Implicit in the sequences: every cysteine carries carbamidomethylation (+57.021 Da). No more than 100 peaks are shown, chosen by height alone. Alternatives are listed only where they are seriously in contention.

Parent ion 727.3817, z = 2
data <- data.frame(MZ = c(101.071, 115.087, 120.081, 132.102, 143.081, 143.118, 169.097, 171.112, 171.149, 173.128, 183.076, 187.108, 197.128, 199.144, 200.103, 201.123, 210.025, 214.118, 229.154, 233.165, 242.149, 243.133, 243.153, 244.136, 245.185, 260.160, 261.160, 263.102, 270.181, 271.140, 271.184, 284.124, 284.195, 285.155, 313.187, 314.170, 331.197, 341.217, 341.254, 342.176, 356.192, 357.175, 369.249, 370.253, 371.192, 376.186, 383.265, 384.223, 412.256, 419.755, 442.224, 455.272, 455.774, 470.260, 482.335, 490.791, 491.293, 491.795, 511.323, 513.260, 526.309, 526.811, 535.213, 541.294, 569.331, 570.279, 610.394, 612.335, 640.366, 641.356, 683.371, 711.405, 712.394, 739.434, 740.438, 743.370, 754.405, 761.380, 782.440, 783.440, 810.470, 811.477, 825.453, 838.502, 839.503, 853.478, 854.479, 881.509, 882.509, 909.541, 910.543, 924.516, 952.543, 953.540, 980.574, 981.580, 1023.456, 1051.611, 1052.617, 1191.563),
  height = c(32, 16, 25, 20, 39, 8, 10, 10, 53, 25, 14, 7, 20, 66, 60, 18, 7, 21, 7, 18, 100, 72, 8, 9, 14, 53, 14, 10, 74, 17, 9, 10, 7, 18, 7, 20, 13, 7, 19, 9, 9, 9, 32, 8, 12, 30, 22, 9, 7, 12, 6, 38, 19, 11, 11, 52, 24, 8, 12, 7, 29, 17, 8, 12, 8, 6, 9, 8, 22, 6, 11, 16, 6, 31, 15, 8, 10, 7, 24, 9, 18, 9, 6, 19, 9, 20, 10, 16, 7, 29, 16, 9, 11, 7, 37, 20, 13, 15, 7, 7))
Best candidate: IFDLGGGTFDVSIL - 90%
Mass error: -0.8 ppm
Share of listed intensity explained: 7%
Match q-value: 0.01
Order not fixed by the main ion series: I1-D3, L4-T8, F9-S12
Peak annotations:
| m/z | ion |
|---|---|
| 120.081 | imm(F) |
| 132.102 | y1 |
| 233.165 | a2 |
| 245.185 | y2 |
| 376.186 | b3 |
| 743.370 | b8-H2O |
| 761.380 | b8 |
| 1191.563 | b12-H2O |

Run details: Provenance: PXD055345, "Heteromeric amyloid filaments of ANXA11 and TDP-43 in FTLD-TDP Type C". Taxonomy: Homo sapiens. Sample details: material: prefrontal cortex, sarkosyl-insoluble filament extract; clinical group: FTLD-TDP type C; extract: sarkosyl-insoluble, chymotrypsin digest; fraction: 2. Proteins were cut into peptides with chymotrypsin. Which instrument and fragmentation? Q Exactive Plus and HCD.